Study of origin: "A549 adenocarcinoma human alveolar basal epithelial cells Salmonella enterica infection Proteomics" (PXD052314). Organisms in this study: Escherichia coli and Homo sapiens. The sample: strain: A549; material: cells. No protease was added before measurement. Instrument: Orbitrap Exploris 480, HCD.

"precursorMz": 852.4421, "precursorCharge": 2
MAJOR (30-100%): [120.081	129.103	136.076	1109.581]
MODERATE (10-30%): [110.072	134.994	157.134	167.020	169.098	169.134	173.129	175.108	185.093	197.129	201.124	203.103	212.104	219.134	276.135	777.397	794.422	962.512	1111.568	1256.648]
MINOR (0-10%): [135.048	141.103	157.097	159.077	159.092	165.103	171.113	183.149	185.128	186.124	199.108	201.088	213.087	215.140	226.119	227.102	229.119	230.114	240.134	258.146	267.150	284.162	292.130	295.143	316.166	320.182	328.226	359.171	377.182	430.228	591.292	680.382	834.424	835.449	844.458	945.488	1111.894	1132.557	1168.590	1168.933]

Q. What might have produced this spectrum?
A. {"KLYQFNPAFFQTTV": "almost certain, 99%"}

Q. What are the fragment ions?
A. y2 219.134, y3 320.182, b5 680.382, b6 794.422, b8 962.512, b9 1109.581, b10 1256.648, y2-18 201.124, y4-18 430.228, b6-17 777.397, b8-17 945.488, PAF internal 316.166, FNP internal 359.171, FQT internal 377.182, PAFFQ internal 591.292, Imm-F 120.081, Imm-Y 136.076